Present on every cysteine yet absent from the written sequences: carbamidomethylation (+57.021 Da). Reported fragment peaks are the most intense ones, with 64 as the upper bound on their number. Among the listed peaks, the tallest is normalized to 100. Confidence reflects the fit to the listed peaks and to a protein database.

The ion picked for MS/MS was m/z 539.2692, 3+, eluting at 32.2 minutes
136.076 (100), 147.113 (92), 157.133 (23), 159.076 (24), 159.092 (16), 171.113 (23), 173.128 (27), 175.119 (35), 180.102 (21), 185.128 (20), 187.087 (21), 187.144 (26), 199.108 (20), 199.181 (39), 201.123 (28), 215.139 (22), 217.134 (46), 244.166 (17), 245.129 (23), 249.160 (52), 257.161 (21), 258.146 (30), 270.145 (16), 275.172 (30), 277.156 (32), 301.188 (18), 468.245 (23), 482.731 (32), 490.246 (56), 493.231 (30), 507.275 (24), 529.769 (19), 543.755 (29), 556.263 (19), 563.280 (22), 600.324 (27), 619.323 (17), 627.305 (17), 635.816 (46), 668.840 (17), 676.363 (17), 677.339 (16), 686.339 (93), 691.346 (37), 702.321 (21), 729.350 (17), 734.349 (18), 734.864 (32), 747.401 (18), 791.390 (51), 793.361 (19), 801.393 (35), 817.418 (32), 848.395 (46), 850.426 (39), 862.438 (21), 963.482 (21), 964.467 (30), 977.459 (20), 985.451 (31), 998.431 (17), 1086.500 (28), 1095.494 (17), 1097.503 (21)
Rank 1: FPTALTHNDNMVQK
Assignment confidence: near certain, 99%
Intensity explained: 39% | Cleavages seen: 11 of 13 | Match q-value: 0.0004 | Observed mass: 1614.786 Da
What each peak is:
y1 147.113
y2 275.172
y5 619.323
y6 734.349
y7 848.395
y8 985.451
y8(2+) 493.231
y9 1086.500
y9(2+) 543.755
y11(2+) 635.816
y12(2+) 686.339
y13(2+) 734.864
y13(3+) 490.246
b2 245.129
b10(2+) 556.263
y2-18 257.161
y2-17 258.146
y11-17(2+) 627.305
y12-18(2+) 677.339
a2 217.134
internal-PTA 270.145

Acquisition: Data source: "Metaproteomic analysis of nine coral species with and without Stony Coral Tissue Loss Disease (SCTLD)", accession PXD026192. Conditions of this sample: organism: Meandrina meandrites; material: coral nubbin (tissue with skeleton). Proteolysis: trypsin. Instrument of acquisition: Orbitrap Fusion Lumos.